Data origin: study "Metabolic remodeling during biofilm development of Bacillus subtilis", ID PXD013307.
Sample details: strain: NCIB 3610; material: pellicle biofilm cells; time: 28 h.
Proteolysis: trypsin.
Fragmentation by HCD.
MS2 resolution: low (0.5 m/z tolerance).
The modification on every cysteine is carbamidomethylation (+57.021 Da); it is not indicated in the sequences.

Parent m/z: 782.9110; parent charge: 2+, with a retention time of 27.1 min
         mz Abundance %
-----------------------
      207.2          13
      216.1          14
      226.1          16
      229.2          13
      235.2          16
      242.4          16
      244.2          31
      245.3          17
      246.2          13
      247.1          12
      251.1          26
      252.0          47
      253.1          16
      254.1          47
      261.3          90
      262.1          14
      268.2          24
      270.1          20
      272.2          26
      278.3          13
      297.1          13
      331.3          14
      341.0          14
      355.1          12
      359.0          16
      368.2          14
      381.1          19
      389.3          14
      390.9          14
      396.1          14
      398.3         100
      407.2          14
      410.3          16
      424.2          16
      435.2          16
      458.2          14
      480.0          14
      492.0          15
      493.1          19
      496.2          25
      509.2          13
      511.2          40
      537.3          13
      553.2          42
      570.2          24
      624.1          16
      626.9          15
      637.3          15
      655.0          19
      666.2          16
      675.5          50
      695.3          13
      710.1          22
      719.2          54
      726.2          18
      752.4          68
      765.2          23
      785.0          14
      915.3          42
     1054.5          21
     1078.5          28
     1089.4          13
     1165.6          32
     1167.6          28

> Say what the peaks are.
398.3: y(3) | 261.3: y(2) | 752.4: y(7) | 719.2: y(13)^2 | 675.5: y(12)^2 | 511.2: y(4) | 1165.6: y(10) | 1078.5: y(9) | 1167.6: b(11) | 1054.5: b(10) | 381.1: y(3)-17 | 626.9: y(11)^2 | 216.1: b(2) | 458.2: y(8)^2 | 695.3: y(6)

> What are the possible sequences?
1) KSPSSYYGAIIHNK	firm, 99%

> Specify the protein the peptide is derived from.
Poly(glycerol-phosphate) alpha-glucosyltransferase (tagE, P13484), residues 265 to 278.